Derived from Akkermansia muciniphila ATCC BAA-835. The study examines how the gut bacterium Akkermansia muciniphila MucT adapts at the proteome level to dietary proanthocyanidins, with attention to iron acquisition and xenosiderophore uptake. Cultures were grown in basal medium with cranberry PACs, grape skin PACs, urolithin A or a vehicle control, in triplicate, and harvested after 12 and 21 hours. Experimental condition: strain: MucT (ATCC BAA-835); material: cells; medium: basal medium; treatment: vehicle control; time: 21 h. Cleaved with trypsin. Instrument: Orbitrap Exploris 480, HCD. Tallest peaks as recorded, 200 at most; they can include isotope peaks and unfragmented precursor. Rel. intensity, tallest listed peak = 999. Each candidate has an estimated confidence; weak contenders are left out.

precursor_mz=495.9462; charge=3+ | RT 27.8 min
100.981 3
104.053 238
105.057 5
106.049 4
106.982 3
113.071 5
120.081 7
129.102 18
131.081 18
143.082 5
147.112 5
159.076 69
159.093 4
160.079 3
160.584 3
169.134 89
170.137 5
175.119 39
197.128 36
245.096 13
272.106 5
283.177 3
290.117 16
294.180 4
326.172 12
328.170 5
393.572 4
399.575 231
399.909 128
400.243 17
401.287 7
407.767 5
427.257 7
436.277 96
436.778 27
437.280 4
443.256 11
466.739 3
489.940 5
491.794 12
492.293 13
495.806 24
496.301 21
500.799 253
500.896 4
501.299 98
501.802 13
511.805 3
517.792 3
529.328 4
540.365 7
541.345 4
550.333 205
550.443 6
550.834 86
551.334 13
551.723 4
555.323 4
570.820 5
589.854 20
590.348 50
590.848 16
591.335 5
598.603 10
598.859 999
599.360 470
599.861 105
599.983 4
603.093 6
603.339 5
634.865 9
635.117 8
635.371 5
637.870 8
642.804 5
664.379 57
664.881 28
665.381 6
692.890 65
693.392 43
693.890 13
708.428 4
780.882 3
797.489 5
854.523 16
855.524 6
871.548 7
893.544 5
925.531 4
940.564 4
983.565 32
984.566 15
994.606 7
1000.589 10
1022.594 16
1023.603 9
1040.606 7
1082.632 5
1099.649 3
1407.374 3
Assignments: y1 +R (175.12); y3 +LL (401.29); y7(2+) (407.77); y8 +G (871.55); y8(2+) (436.28); y9 +E (1000.59); y9(2+) (500.80); y10 +V (1099.65); y10(2+) (550.33); y11(2+) +P (598.86); y11(3+) (399.58); y12(2+) +M (664.38); y12(3+) (443.26); y13(2+) +G (692.89); b2 +TG (159.08); b3 +M (290.12); y4-NH3 (540.37); y8-NH3 (854.52); y9-NH3 (983.57); y9-H2O(2+) (491.79); y10-NH3 (1082.63); y11-H2O(2+) (589.85); y11-NH3(2+) (590.35); b3-H2O (272.11); a2 (131.08); prec-H2O(3+) (489.94); internal PV-CO (169.13); internal PV (197.13); internal PVE (326.17); internal MPV (328.17); immonium M (104.05); immonium M isotope (105.06); b2 isotope (160.08); internal PV-CO isotope (170.14); y11(3+) isotope (399.91); y11(3+) 2nd isotope (400.24); y8(2+) isotope (436.78); y8(2+) 2nd isotope (437.28); y9-H2O(2+) isotope (492.29); y9(2+) isotope (501.30); y9(2+) 2nd isotope (501.80); y10(2+) isotope (550.83); y10(2+) 2nd isotope (551.33); y11-NH3(2+) isotope (590.85); y11(2+) isotope (599.36); y11(2+) 2nd isotope (599.86); y12(2+) isotope (664.88); y12(2+) 2nd isotope (665.38); y13(2+) isotope (693.39); y13(2+) 2nd isotope (693.89); y8-NH3 isotope (855.52); y9-NH3 isotope (984.57)
Sequence: TGMPVEGGSLRLLR
Probability correct: 50%
Alternatives: TGMPVEGGSLRILR, probability 50%
Measured neutral mass: 1484.817 Da